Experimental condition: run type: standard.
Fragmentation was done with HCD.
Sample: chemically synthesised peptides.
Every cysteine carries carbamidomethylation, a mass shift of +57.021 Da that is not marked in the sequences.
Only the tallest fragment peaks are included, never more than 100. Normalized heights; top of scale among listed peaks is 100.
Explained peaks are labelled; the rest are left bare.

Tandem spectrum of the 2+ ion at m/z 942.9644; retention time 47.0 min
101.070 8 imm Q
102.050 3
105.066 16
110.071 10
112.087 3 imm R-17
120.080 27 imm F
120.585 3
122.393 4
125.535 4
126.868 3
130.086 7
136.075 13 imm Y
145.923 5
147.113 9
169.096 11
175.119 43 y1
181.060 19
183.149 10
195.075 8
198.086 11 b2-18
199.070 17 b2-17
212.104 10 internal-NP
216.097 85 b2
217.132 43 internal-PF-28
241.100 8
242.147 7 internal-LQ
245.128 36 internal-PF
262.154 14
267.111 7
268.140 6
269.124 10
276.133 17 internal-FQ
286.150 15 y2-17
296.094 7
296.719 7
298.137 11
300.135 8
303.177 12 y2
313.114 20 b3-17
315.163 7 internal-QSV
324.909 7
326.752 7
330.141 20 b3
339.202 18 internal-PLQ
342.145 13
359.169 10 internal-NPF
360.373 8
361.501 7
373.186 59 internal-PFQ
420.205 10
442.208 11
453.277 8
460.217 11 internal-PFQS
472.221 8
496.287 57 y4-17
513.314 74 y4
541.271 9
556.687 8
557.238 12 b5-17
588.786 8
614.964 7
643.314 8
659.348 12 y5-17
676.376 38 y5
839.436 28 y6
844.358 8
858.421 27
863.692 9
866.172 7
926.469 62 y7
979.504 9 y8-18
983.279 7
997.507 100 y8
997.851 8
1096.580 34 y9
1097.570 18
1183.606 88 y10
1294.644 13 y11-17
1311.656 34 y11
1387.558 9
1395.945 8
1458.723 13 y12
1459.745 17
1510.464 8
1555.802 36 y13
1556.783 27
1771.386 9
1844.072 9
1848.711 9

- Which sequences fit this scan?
  SQNPFQSVASYYPLQR (99%)

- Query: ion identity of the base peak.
  m/z 997.507: y8, the last 8 residues (ASYYPLQR), charge 1+.

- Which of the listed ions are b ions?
  b2 and b3.